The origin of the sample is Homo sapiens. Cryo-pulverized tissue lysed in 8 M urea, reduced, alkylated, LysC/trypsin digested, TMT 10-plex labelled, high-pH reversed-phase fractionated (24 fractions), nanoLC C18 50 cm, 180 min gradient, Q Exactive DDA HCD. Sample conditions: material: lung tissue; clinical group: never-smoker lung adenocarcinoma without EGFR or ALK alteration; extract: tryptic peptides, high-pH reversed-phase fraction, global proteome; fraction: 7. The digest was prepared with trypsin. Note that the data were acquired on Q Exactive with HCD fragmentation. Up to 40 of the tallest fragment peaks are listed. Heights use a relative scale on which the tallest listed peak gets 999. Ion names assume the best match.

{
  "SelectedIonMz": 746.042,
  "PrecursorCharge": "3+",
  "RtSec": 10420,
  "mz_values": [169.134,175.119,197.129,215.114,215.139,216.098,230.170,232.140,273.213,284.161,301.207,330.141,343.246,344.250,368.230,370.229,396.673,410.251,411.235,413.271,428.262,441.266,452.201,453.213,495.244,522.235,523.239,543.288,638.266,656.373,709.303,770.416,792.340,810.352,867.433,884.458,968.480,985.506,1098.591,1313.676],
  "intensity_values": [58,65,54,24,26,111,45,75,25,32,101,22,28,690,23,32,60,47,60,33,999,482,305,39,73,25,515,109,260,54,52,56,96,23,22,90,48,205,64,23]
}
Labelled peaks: 175.119 y1+, 232.140 y2+, 428.262 y4+, 543.288 y5+, 656.373 y6+, 770.416 y7+, 884.458 y8+, 985.506 y9+, 1098.591 y10+, 1313.676 y12+, 301.207 b1+, 452.201 b2+, 523.239 b3+, 638.266 b4+, 709.303 b5+, 810.352 b6+, 215.114 y2-NH3+, 410.251 y4-H2O+, 411.235 y4-NH3+, 867.433 y8-NH3+, 968.480 y9-NH3+, 792.340 b6-H2O+, 273.213 a1+, 495.244 a3+, 169.134 internal-PV-CO, 197.129 internal-PV, 215.139 internal-TL, 216.098 internal-SQ, 330.141 internal-TNN, 230.170 whole tag
Match: (tmt)-AC(triox)ADATLSQITNNIDPVGR - 90%
Modified residues: a TMT 6/10/11-plex tag on the N-terminus and trioxidation on C2 | Chemical formula: C88[13C]4H155N26[15N]O35S | Theoretical neutral mass: 2235.1004 Da | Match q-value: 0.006 | Neutral mass: 2235.104 Da